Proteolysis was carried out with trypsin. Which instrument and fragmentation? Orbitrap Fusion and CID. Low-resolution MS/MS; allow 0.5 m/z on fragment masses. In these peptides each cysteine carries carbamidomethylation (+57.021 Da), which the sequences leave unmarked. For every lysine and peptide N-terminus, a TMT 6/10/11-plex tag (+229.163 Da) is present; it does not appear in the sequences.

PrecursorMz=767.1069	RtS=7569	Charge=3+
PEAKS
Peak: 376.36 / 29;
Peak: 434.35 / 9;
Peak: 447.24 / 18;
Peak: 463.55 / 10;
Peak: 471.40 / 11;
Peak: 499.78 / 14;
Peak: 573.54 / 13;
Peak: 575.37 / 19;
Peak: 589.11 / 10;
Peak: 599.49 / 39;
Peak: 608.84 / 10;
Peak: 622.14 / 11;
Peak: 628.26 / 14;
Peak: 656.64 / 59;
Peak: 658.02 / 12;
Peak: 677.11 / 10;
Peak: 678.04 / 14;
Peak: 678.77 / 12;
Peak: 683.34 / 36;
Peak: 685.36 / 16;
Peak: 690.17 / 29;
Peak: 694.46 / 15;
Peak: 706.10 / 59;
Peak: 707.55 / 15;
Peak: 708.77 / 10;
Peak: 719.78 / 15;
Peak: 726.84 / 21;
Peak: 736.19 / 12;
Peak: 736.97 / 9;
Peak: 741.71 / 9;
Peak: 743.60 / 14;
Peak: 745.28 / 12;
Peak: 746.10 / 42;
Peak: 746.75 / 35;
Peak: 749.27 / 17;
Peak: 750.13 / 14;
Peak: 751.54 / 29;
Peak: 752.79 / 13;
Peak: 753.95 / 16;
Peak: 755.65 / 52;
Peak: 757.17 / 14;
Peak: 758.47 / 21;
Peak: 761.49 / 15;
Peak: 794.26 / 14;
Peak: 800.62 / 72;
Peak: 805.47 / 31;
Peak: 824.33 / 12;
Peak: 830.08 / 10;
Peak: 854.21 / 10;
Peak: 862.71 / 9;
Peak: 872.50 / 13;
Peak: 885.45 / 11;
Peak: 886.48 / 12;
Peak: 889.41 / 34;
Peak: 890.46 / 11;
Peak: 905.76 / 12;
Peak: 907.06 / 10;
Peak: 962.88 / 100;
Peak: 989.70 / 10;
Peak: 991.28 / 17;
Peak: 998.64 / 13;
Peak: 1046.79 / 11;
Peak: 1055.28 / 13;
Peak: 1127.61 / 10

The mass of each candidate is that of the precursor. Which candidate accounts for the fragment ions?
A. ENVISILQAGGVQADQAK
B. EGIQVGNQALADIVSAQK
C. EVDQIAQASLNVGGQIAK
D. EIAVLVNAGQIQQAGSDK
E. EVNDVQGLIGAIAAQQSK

A
Matched b and y ions: 10 for A, 7 for B, 8 for C, 5 for D and 5 for E.

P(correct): 0.99
What each peak is:
m/z 962.88: b17^2
m/z 706.10: b12^2
m/z 656.64: b11^2
m/z 599.49: b9^2
m/z 889.41: y6
m/z 805.47: b14^2
m/z 376.36: y1
m/z 575.37: y3
m/z 447.24: y2
m/z 685.36: b4
m/z 998.64: b7
m/z 885.45: b6
m/z 890.46: y6 13C